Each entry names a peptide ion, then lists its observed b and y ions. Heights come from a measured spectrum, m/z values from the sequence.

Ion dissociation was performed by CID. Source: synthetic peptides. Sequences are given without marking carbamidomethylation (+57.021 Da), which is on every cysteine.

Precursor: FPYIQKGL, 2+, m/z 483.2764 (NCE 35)
189.123 | 3 "y2"; 245.128 | 14 "b2"; 279.684 | 1 "y5^2"; 317.218 | 7 "y3";
361.216 | 14 "y6^2"; 408.192 | 14 "b3"; 409.742 | 100 "y7^2"; 417.729 | 15 "b7^2";
445.277 | 18 "y4"; 521.276 | 5 "b4"; 558.361 | 15 "y5"; 649.334 | 4 "b5";
721.424 | 43 "y6"; 777.429 | 7 "b6"; 818.477 | 9 "y7"; 834.451 | 4 "b7"

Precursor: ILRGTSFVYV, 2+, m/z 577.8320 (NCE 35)
281.150 | 49 "y2"; 380.218 | 3 "y3"; 383.277 | 2 "b3"; 437.761 | 10 "b8^2";
519.293 | 100 "b9^2"; 527.286 | 2 "y4"; 541.346 | 3 "b5"; 628.378 | 2 "b6";
775.446 | 9 "b7"; 874.515 | 96 "b8"; 928.489 | 2 "y8"; 1037.578 | 9 "b9"

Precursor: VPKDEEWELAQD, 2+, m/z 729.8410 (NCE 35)
262.103 | 16 "y2"; 325.223 | 3 "b3"; 333.140 | 12 "y3"; 440.250 | 5 "b4";
442.711 | 2 "b7^2"; 446.225 | 12 "y4"; 507.232 | 5 "b8^2"; 563.774 | 13 "b9^2";
569.293 | 7 "b5"; 575.267 | 14 "y5"; 599.293 | 32 "b10^2"; 631.780 | 4 "y10^2";
663.322 | 100 "b11^2"; 680.307 | 31 "y11^2"; 698.336 | 31 "b6"; 761.346 | 13 "y6";
884.415 | 43 "b7"; 890.389 | 4 "y7"; 1013.457 | 59 "b8"; 1019.432 | 2 "y8";
1126.542 | 69 "b9"; 1134.459 | 2 "y9"; 1197.579 | 80 "b10"; 1262.554 | 5 "y10"

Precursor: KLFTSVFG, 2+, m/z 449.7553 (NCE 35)
223.108 | 43 "y2"; 242.186 | 2 "b2"; 322.176 | 2 "y3"; 338.705 | 2 "b6^2";
389.255 | 10 "b3"; 409.208 | 5 "y4"; 412.239 | 70 "b7^2"; 490.302 | 7 "b4";
510.256 | 8 "y5"; 577.334 | 3 "b5"; 657.324 | 4 "y6"; 676.403 | 100 "b6";
823.471 | 8 "b7"

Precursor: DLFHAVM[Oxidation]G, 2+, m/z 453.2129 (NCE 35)
223.075 | 17 "y2"; 229.118 | 5 "b2"; 322.143 | 1 "y3"; 342.179 | 1 "b6^2";
393.180 | 2 "y4"; 415.697 | 100 "b7^2"; 530.239 | 2 "y5"; 584.283 | 2 "b5";
677.308 | 14 "y6"; 683.351 | 32 "b6"

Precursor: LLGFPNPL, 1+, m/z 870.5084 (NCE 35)
343.198 | 2 "y3"; 431.265 | 7 "b4"; 440.250 | 100 "y4"; 528.318 | 4 "b5";
587.319 | 10 "y5"; 642.361 | 55 "b6"; 644.340 | 31 "y6"; 739.414 | 48 "b7";
757.424 | 21 "y7"

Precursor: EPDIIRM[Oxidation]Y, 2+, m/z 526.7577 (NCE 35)
182.081 | 24 "y1"; 329.117 | 20 "y2"; 342.130 | 1 "b3"; 362.703 | 1 "b6^2";
413.710 | 11 "y6^2"; 436.221 | 12 "b7^2"; 455.214 | 1 "b4"; 462.236 | 2 "y7^2";
485.218 | 100 "y3"; 598.302 | 71 "y4"; 711.386 | 7 "y5"; 724.399 | 2 "b6";
826.413 | 4 "y6"; 871.434 | 20 "b7"

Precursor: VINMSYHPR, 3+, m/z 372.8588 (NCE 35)
213.160 | 9 "b2"; 272.172 | 6 "y2"; 330.167 | 1 "y5^2"; 395.687 | 2 "y6^2";
423.202 | 2 "b7^2"; 452.708 | 100 "y7^2"; 458.243 | 1 "b4"; 509.250 | 12 "y8^2";
659.326 | 2 "y5"

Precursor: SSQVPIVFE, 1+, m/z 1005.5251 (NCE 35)
394.197 | 2 "y3"; 402.198 | 6 "b4"; 604.334 | 100 "y5"; 612.335 | 19 "b6";
703.403 | 6 "y6"; 711.404 | 70 "b7"; 831.461 | 5 "y7"; 858.472 | 64 "b8";
918.493 | 2 "y8"

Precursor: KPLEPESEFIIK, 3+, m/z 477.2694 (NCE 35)
147.113 | 6 "y1"; 226.155 | 8 "b2"; 234.644 | 3 "b4^2"; 260.197 | 20 "y2";
260.678 | 3 "y4^2"; 283.171 | 5 "b5^2"; 325.200 | 3 "y5^2"; 339.239 | 15 "b3";
347.692 | 74 "b6^2"; 368.716 | 49 "y6^2"; 373.281 | 12 "y3"; 391.208 | 23 "b7^2";
433.237 | 3 "y7^2"; 455.729 | 31 "b8^2"; 468.282 | 100 "b4"; 481.763 | 2 "y8^2";
520.349 | 37 "y4"; 529.264 | 8 "b9^2"; 565.334 | 5 "b5"; 585.806 | 12 "b10^2";
602.827 | 6 "y10^2"; 642.348 | 26 "b11^2"; 649.392 | 17 "y5"; 651.353 | 3 "y11^2";
694.377 | 25 "b6"; 736.424 | 82 "y6"; 781.409 | 2 "b7"; 865.467 | 3 "y7";
910.452 | 2 "b8"

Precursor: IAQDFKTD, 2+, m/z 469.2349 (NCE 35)
185.128 | 32 "b2"; 235.092 | 14 "y2"; 313.187 | 19 "b3"; 352.192 | 2 "b6^2";
363.187 | 13 "y3"; 377.174 | 100 "y6^2"; 402.716 | 6 "b7^2"; 412.693 | 12 "y7^2";
428.214 | 18 "b4"; 510.256 | 20 "y4"; 575.282 | 9 "b5"; 625.283 | 54 "y5";
703.377 | 11 "b6"; 753.341 | 72 "y6"; 804.425 | 8 "b7"; 824.378 | 18 "y7"

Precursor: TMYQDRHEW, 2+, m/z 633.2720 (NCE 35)
205.097 | 8 "y1"; 233.095 | 5 "b2"; 334.140 | 2 "y2"; 396.159 | 2 "b3";
435.696 | 2 "y6^2"; 466.706 | 17 "b7^2"; 471.199 | 5 "y3"; 517.228 | 71 "y7^2";
524.217 | 2 "b4"; 531.227 | 100 "b8^2"; 582.748 | 6 "y8^2"; 627.300 | 11 "y4";
639.244 | 2 "b5"; 742.327 | 12 "y5"; 795.345 | 9 "b6"; 870.385 | 13 "y6";
932.404 | 25 "b7"; 1033.449 | 23 "y7"; 1061.447 | 4 "b8"